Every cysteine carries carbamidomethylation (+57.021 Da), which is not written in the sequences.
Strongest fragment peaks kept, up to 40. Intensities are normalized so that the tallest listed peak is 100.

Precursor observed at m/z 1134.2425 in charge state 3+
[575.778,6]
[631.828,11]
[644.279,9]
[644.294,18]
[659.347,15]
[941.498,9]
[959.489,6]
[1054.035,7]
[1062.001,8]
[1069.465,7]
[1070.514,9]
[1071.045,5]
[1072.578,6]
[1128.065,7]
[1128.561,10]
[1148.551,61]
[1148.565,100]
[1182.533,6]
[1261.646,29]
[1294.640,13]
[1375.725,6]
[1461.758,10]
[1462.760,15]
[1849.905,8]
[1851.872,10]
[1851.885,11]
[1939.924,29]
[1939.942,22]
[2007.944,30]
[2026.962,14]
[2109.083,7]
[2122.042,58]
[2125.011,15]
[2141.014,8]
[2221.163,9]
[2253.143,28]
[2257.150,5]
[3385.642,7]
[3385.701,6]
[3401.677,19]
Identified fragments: y11 at 1148.57, b20-H2O at 2122.04, b18 at 1939.92, y12 at 1261.65, b21 at 2253.14, b6 at 644.29, y14 iso1 at 1462.76, y7 at 659.35, b19 at 2026.96, b11 at 1294.64, p-NH3^3 at 1128.56, y14 at 1461.76, b17-NH3 at 1851.87, y21^2 at 1054.04
First choice: NSVDEVYNFIISDLTSAASILPQTYGAADLGR
Confidence: 0.60

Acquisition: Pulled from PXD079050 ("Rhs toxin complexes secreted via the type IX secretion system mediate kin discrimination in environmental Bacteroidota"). Sample: Chryseobacterium nematophagum. Digestion: trypsin. The peptides were measured on timsTOF HT.